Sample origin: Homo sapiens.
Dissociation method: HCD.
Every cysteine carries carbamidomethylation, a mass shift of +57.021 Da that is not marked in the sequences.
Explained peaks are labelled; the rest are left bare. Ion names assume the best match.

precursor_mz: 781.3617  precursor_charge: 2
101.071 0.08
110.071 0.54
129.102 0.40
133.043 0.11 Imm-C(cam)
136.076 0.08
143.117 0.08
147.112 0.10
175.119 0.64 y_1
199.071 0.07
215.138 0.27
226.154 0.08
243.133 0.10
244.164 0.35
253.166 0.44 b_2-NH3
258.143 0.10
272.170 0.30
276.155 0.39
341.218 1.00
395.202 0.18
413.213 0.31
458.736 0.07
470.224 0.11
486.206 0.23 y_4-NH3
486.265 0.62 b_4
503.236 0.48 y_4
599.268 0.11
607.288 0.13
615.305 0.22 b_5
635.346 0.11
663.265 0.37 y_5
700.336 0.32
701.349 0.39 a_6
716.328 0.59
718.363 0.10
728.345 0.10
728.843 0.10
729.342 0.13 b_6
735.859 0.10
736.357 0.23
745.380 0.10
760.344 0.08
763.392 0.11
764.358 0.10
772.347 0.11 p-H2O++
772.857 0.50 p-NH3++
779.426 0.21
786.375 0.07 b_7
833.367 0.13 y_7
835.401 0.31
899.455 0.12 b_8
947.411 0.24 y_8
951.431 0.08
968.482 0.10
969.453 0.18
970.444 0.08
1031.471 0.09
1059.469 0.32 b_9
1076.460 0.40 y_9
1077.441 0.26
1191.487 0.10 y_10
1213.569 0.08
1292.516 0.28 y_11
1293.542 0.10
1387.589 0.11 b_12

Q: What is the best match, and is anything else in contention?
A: IRTDENGLCPACR, probability 0.99